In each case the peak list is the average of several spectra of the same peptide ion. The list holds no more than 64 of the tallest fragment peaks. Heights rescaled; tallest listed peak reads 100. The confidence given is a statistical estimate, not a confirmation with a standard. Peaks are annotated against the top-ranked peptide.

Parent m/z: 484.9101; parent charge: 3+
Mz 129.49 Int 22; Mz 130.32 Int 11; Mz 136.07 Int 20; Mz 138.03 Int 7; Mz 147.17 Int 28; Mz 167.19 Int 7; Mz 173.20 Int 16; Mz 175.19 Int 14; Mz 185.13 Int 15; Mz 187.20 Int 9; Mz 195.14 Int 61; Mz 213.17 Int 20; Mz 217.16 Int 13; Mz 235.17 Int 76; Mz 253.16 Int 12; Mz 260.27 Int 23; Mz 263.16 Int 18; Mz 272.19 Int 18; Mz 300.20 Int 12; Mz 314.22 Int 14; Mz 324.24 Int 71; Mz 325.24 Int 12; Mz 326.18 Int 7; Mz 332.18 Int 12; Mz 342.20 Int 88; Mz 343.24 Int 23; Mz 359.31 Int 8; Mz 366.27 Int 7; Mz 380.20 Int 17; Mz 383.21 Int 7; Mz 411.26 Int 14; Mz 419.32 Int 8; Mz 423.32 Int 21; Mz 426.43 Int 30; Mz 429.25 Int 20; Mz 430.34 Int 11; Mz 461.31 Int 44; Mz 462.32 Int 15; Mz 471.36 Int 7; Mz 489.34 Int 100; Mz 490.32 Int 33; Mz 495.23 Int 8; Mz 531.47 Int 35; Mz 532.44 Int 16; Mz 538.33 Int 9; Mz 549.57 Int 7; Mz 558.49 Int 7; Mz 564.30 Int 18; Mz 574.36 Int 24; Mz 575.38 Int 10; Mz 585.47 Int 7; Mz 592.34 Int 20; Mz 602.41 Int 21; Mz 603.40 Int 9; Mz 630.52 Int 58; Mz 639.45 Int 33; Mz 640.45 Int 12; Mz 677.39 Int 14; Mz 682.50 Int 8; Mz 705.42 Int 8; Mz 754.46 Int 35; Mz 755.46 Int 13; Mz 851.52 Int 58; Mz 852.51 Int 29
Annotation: 489.34 (b4), 342.20 (b3), 324.24 (b3-H2O), 195.14 (b2), 851.52 (y7), 461.31 (a4), 754.46 (y6), 639.45 (y5), 490.32 (b4 iso1), 426.43 (y7^2), 852.51 (y7 iso1), 147.17 (y1), 574.36 (a5), 260.27 (y2), 423.32 (y3), 602.41 (b5), 136.07 (Y immonium), 314.22 (a3), 755.46 (y6 iso1), 640.45 (y5 iso1), 603.40 (b5 iso1), 471.36 (b4-H2O), 167.19 (a2)
First choice: HGFFIPDSEYLK
Estimated probability: 99%
Lower-ranked matches: none
PTMs: none
Elemental formula: C70H97N15O19
Intensity explained: 55%
Bonds covered: 9 of 11
Order not fixed by the main ion series: H1-G2, S8-E9

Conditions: Biological source: Zea mays. These are HCD spectra. Fragment m/z values are accurate only to about 0.5.